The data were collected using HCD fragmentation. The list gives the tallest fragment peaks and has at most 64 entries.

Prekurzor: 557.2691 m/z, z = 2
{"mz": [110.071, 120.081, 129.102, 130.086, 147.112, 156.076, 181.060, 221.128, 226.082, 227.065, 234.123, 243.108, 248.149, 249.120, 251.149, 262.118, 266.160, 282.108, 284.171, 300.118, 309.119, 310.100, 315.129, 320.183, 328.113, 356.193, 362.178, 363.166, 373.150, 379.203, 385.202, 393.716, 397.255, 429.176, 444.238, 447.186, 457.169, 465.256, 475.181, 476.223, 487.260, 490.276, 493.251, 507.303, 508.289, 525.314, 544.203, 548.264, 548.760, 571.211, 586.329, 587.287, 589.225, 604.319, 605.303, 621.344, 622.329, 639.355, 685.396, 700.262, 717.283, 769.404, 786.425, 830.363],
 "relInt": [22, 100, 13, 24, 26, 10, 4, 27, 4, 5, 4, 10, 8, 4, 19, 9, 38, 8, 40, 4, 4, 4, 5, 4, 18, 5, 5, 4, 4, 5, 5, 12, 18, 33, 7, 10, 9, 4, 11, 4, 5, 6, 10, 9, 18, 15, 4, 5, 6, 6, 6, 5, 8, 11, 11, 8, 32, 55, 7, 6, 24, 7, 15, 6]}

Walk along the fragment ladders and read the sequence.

Converting the precursor at m/z 557.2691 (2+) to neutral mass gives 1112.524 Da.

With water plus a proton (19.018) as the starting point, the y ladder from the C-terminus reads:
y1 147.112: +128.094 = K
y2 284.171: +137.059 = H
y3 397.255: +113.084 = L/I
y4 525.314: +128.059 = Q
y5 639.355: +114.041 = N
y6 786.425: +147.070 = F
Last y -> MH+ (whole peptide): 327.11 = a gap, not read here

For the b series, read from the N-terminus and start from a proton (1.007):
b? 227.065: +226.058 = a gap, not read here
b? 328.113: +101.048 = T
b? 475.181: +147.068 = F
b? 589.225: +114.044 = N
b? 717.283: +128.058 = Q
b? 830.363: +113.080 = L/I
Subtract the last b ion from the whole peptide (MH+, less water): 265.16 = possibly H + K (order not shown)

These steps get as far as {226.058}TFNQLHK, leaving the gaps open. Each L may be isoleucine.

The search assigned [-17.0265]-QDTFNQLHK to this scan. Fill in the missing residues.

[-17.0265]-QD weighs 226.059, for the gap of 226.058.
Its calculated mass is 1112.525 Da, and the precursor gives 1112.524.

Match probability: 99%
Assignments: 147.112 is y1 | 284.171 is y2 | 397.255 is y3 | 525.314 is y4 | 639.355 is y5 | 320.183 is y5(2+) | 786.425 is y6 | 393.716 is y6(2+) | 444.238 is y7(2+) | 227.065 is b2 | 328.113 is b3 | 475.181 is b4 | 589.225 is b5 | 717.283 is b6 | 830.363 is b7 | 129.102 is y1-H2O | 130.086 is y1-NH3 | 266.160 is y2-H2O | 507.303 is y4-H2O | 508.289 is y4-NH3 | 622.329 is y5-NH3 | 769.404 is y6-NH3 | 385.202 is y6-NH3(2+) | 310.100 is b3-H2O | 457.169 is b4-H2O | 571.211 is b5-H2O | 700.262 is b6-NH3 | 300.118 is a3 | 447.186 is a4 | 548.264 is precursor-H2O(2+) | 548.760 is precursor-NH3(2+) | 234.123 is int(FN-CO) | 243.108 is int(NQ) | 251.149 is int(LH) | 262.118 is int(FN) | 356.193 is int(NQL) | 363.166 is int(TFN) | 493.251 is int(NQLH) | 110.071 is immonium H | 120.081 is immonium F